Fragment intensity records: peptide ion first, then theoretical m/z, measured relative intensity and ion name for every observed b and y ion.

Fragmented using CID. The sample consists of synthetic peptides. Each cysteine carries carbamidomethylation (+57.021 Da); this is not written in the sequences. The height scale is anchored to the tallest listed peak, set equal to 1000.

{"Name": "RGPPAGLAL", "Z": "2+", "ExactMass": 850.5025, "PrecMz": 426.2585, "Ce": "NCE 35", "peakList": [[132.102, 96, "y1+"], [203.139, 225, "y2+"], [214.130, 6, "b2+"], [240.140, 1, "b5++"], [268.651, 2, "b6++"], [311.183, 14, "b3+"], [316.223, 9, "y3+"], [325.193, 127, "b7++"], [360.711, 1000, "b8++"], [373.245, 18, "y4+"], [408.235, 29, "b4+"], [444.282, 1, "y5+"], [479.272, 24, "b5+"], [536.294, 32, "b6+"], [541.334, 3, "y6+"], [638.387, 6, "y7+"], [649.378, 500, "b7+"], [720.415, 504, "b8+"]]}

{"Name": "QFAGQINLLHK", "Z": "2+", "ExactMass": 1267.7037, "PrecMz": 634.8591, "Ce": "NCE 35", "peakList": [[276.134, 250, "b2+"], [284.172, 421, "y2+"], [347.171, 301, "b3+"], [369.237, 30, "y6++"], [397.256, 334, "y3+"], [404.193, 178, "b4+"], [433.266, 100, "y7++"], [461.777, 206, "y8++"], [510.340, 323, "y4+"], [532.251, 275, "b5+"], [561.806, 552, "b10++"], [570.830, 553, "y10++"], [624.383, 684, "y5+"], [645.336, 87, "b6+"], [737.467, 546, "y6+"], [865.525, 204, "y7+"], [872.462, 208, "b8+"], [922.547, 745, "y8+"], [985.547, 334, "b9+"], [993.584, 1000, "y9+"], [1122.605, 303, "b10+"], [1140.652, 167, "y10+"]]}

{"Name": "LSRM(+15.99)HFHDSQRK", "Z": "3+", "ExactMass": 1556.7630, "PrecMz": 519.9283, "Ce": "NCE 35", "peakList": [[201.123, 152, "b2+"], [259.656, 19, "y4++"], [303.214, 61, "y2+"], [317.169, 130, "y5++"], [321.163, 105, "b5++"], [357.224, 108, "b3+"], [385.699, 928, "y6++"], [394.697, 552, "b6++"], [431.272, 353, "y3+"], [459.233, 751, "y7++"], [463.227, 1000, "b7++"], [518.305, 12, "y4+"], [520.740, 55, "b8++"], [527.763, 138, "y8++"], [564.256, 22, "b9++"], [601.280, 403, "y9++"], [633.331, 976, "y5+"], [641.319, 810, "b5+"], [679.331, 230, "y10++"], [706.336, 345, "b11++"], [722.847, 295, "y11++"], [770.390, 502, "y6+"], [788.387, 231, "b6+"], [917.459, 23, "y7+"], [925.446, 33, "b7+"], [1040.473, 32, "b8+"]]}

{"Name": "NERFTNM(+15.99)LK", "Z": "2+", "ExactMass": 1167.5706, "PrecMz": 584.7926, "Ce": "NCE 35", "peakList": [[244.093, 67, "b2+"], [260.197, 296, "y2+"], [261.141, 42, "y4++"], [274.135, 5, "b4++"], [311.665, 18, "y5++"], [381.680, 101, "b6++"], [385.199, 14, "y6++"], [400.194, 285, "b3+"], [407.232, 165, "y3+"], [455.198, 581, "b7++"], [463.250, 1000, "y7++"], [511.740, 111, "b8++"], [521.275, 228, "y4+"], [527.771, 170, "y8++"], [547.262, 156, "b4+"], [622.323, 161, "y5+"], [648.310, 304, "b5+"], [762.353, 490, "b6+"], [769.391, 303, "y6+"], [909.388, 723, "b7+"], [925.492, 80, "y7+"], [1022.472, 912, "b8+"], [1054.535, 3, "y8+"]]}

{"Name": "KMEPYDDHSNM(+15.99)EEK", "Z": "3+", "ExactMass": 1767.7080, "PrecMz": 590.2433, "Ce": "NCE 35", "peakList": [[195.096, 12, "b3++"], [203.103, 2, "y3++"], [260.143, 22, "b2+"], [276.155, 77, "y2+"], [325.154, 11, "b5++"], [377.158, 10, "y6++"], [389.185, 68, "b3+"], [405.198, 25, "y3+"], [445.687, 153, "y7++"], [486.238, 46, "b4+"], [503.201, 521, "y8++"], [508.711, 99, "b8++"], [552.227, 102, "b9++"], [552.233, 102, "y4+"], [560.714, 84, "y9++"], [609.248, 37, "b10++"], [642.246, 48, "y10++"], [649.301, 42, "b5+"], [666.276, 61, "y5+"], [682.766, 109, "b11++"], [690.772, 638, "y11++"], [747.287, 351, "b12++"], [753.308, 144, "y6+"], [755.294, 157, "y12++"], [764.328, 278, "b6+"], [811.809, 399, "b13++"], [820.814, 1000, "y13++"], [879.355, 80, "b7+"], [890.367, 24, "y7+"], [1005.394, 27, "y8+"], [1016.414, 23, "b8+"], [1103.446, 4, "b9+"], [1120.421, 18, "y9+"], [1217.489, 7, "b10+"], [1364.525, 8, "b11+"], [1380.537, 13, "y11+"]]}

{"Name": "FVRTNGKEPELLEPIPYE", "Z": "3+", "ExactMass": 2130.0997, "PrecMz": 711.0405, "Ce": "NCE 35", "peakList": [[247.144, 4, "b2+"], [311.124, 70, "y2+"], [338.182, 2, "b6++"], [402.230, 7, "b7++"], [403.245, 16, "b3+"], [408.177, 1000, "y3+"], [466.751, 18, "b8++"], [504.293, 2, "b4+"], [515.277, 3, "b9++"], [521.261, 8, "y4+"], [579.799, 17, "b10++"], [618.313, 150, "y5+"], [618.336, 150, "b5+"], [636.341, 29, "b11++"], [675.357, 23, "b6+"], [692.883, 117, "b12++"], [747.356, 94, "y6+"], [757.393, 408, "y13++"], [757.404, 408, "b13++"], [803.452, 13, "b7+"], [805.930, 20, "b14++"], [814.414, 11, "y14++"], [860.440, 32, "y7+"], [864.938, 60, "y15++"], [910.999, 59, "b16++"], [932.495, 7, "b8+"], [942.989, 67, "y16++"], [973.524, 14, "y8+"], [992.523, 323, "y17++"], [992.531, 323, "b17++"], [1029.548, 1, "b9+"], [1102.567, 2, "y9+"], [1158.590, 2, "b10+"], [1199.619, 4, "y10+"], [1271.674, 2, "b11+"], [1328.662, 2, "y11+"], [1384.758, 1, "b12+"], [1456.757, 1, "y12+"], [1513.778, 1, "y13+"], [1513.801, 1, "b13+"]]}

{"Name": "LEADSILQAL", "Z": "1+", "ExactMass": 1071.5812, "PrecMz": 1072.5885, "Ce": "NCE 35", "peakList": [[314.171, 23, "b3+"], [331.198, 9, "y3+"], [429.198, 104, "b4+"], [444.282, 38, "y4+"], [516.230, 44, "b5+"], [557.366, 65, "y5+"], [629.314, 259, "b6+"], [644.398, 34, "y6+"], [742.398, 246, "b7+"], [759.425, 50, "y7+"], [830.462, 78, "y8+"], [870.457, 516, "b8+"], [941.494, 1000, "b9+"], [959.504, 13, "y9+"]]}

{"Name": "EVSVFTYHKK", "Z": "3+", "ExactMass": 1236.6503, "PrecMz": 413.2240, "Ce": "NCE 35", "peakList": [[138.108, 8, "y2++"], [147.113, 24, "y1+"], [229.118, 19, "b2+"], [275.208, 6, "y2+"], [288.169, 48, "y4++"], [316.150, 3, "b3+"], [338.692, 316, "y5++"], [412.227, 1000, "y6++"], [412.267, 1000, "y3+"], [461.761, 256, "y7++"], [482.232, 5, "b8++"], [505.277, 743, "y8++"], [546.280, 20, "b9++"], [562.287, 9, "b5+"], [575.330, 77, "y4+"], [663.335, 5, "b6+"], [676.378, 17, "y5+"], [823.446, 1, "y6+"]]}

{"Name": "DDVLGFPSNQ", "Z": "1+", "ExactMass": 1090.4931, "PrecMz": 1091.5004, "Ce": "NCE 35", "peakList": [[330.130, 4, "b3+"], [348.151, 10, "y3+"], [443.214, 2, "b4+"], [445.204, 1000, "y4+"], [500.235, 4, "b5+"], [592.273, 79, "y5+"], [647.304, 98, "b6+"], [649.294, 207, "y6+"], [744.356, 20, "b7+"], [762.378, 142, "y7+"], [831.388, 38, "b8+"], [861.446, 35, "y8+"], [945.431, 135, "b9+"], [976.473, 6, "y9+"]]}

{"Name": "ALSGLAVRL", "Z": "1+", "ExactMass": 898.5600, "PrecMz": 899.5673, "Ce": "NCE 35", "peakList": [[272.160, 5, "b3+"], [288.203, 27, "y2+"], [329.182, 159, "b4+"], [387.271, 30, "y3+"], [442.266, 142, "b5+"], [458.309, 47, "y4+"], [513.303, 310, "b6+"], [571.393, 37, "y5+"], [612.372, 202, "b7+"], [628.414, 133, "y6+"], [715.446, 124, "y7+"], [768.473, 1000, "b8+"], [828.530, 36, "y8+"]]}

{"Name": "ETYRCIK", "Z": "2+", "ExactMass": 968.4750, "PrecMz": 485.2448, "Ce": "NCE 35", "peakList": [[147.113, 169, "y1+"], [231.098, 34, "b2+"], [260.197, 121, "y2+"], [288.668, 32, "y4++"], [370.200, 192, "y5++"], [394.161, 39, "b3+"], [412.192, 236, "b6++"], [420.228, 141, "y3+"], [420.723, 1000, "y6++"], [550.262, 115, "b4+"], [576.329, 109, "y4+"], [710.293, 167, "b5+"], [739.392, 244, "y5+"], [823.377, 821, "b6+"], [840.440, 71, "y6+"]]}

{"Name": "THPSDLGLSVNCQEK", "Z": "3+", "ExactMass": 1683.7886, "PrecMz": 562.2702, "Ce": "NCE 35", "peakList": [[239.114, 75, "b2+"], [276.155, 32, "y2+"], [282.626, 10, "y4++"], [326.158, 14, "b6++"], [336.167, 2, "b3+"], [339.647, 101, "y5++"], [354.669, 33, "b7++"], [389.182, 161, "y6++"], [404.214, 55, "y3+"], [411.211, 330, "b8++"], [423.199, 19, "b4+"], [432.698, 333, "y7++"], [454.727, 405, "b9++"], [489.240, 83, "y8++"], [504.261, 331, "b10++"], [517.750, 24, "y9++"], [538.226, 52, "b5+"], [564.245, 3, "y4+"], [574.292, 20, "y10++"], [641.298, 75, "b12++"], [651.310, 60, "b6+"], [675.322, 7, "y12++"], [678.288, 1000, "y5+"], [705.328, 75, "b13++"], [708.331, 246, "b7+"], [723.848, 98, "y13++"], [769.849, 362, "b14++"], [777.356, 258, "y6+"], [821.415, 312, "b8+"], [864.388, 334, "y7+"], [908.447, 112, "b9+"], [977.472, 19, "y8+"], [1007.516, 31, "b10+"], [1034.494, 5, "y9+"], [1121.559, 4, "b11+"], [1262.604, 1, "y11+"]]}

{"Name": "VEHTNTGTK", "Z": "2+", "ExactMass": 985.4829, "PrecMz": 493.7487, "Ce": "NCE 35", "peakList": [[147.113, 47, "y1+"], [229.118, 188, "b2+"], [234.116, 135, "b4++"], [248.160, 100, "y2+"], [291.138, 25, "b5++"], [305.182, 216, "y3+"], [366.177, 219, "b3+"], [379.693, 1000, "y7++"], [406.230, 448, "y4+"], [420.696, 158, "b8++"], [444.215, 355, "y8++"], [520.273, 245, "y5+"], [581.268, 90, "b5+"], [621.320, 486, "y6+"], [739.337, 41, "b7+"], [758.379, 307, "y7+"], [840.385, 303, "b8+"]]}